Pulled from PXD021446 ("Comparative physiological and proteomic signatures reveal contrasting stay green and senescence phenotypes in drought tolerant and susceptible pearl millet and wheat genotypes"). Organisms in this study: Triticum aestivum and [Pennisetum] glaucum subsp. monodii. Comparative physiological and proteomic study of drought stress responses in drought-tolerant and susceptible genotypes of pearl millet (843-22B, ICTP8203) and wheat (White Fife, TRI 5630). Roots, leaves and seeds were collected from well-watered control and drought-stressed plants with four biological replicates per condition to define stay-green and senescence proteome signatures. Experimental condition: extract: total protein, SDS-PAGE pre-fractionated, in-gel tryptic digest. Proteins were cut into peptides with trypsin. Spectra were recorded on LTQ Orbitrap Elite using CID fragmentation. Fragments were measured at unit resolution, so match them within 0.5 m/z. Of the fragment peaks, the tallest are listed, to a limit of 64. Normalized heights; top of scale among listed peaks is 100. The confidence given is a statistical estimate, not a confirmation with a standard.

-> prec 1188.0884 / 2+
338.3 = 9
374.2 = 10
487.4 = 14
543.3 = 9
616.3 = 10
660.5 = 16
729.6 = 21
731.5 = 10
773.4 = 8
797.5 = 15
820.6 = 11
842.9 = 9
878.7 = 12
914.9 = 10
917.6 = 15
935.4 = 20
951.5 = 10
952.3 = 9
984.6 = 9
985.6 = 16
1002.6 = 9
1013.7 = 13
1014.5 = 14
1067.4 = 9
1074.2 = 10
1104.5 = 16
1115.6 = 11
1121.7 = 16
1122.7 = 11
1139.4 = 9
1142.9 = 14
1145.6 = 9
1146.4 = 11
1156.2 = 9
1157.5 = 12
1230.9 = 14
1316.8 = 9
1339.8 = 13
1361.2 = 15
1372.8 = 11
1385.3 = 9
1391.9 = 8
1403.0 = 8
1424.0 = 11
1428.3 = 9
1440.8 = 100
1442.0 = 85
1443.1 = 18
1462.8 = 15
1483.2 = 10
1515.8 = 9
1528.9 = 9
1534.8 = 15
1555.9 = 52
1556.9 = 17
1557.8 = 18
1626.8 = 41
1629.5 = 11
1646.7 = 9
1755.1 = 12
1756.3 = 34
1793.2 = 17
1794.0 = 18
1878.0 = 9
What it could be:
* DAWTFGAADPNSGTAALLELAQR (prob. 0.99)
Theoretical neutral mass: 2374.1553 Da; Explained intensity: 52%; Cleavages seen: 13 of 22; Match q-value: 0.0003
Matched peaks:
y14 1440.8
y14 M+1 1442.0
y15 1555.9
y16 1626.8
y6 729.6
b9 935.4
y15 M+1 1556.9
b6-H2O 660.5
b15 1462.8
b9-H2O 917.6
y4 487.4
b10-H2O 1014.5
y11 1142.9
y18 1755.1
b8 820.6
b11 1146.4
y5 616.3
y19^2+ 951.5
b7-H2O 731.5
y3 374.2
b17 1646.7
b16-H2O 1515.8
y9 984.6